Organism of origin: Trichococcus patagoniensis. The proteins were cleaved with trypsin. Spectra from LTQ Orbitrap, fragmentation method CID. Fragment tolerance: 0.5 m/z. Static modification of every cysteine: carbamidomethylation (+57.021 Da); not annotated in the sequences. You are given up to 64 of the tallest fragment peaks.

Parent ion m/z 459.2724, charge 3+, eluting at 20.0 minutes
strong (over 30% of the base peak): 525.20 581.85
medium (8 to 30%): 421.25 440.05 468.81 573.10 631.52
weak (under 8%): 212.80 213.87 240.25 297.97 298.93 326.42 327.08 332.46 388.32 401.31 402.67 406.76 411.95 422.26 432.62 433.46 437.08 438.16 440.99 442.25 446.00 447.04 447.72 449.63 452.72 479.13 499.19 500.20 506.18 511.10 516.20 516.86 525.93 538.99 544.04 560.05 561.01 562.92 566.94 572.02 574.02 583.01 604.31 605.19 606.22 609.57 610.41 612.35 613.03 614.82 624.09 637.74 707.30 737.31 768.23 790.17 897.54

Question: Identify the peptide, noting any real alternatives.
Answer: GGVILAKEEFGKK - near certain, 99%

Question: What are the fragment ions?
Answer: y10²⁺ 581.85, y9²⁺ 525.20, y8²⁺ 468.81, y10-NH3²⁺ or y10-H2O²⁺ 573.10, y11³⁺ 421.25, y11²⁺ 631.52, b3 213.87, b6 511.10, b4 327.08, y4 479.13

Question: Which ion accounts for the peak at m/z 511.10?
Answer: m/z: 511.10 | Ion: b6 | Description: the first 6 residues (GGVILA), charge 1+

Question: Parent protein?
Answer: Serine hydroxymethyltransferase (glyA, A0A2T5IN50), residues 227 to 239.

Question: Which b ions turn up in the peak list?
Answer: b3, b4 and b6.

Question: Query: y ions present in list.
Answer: y4, y8, y9, y10 and y11.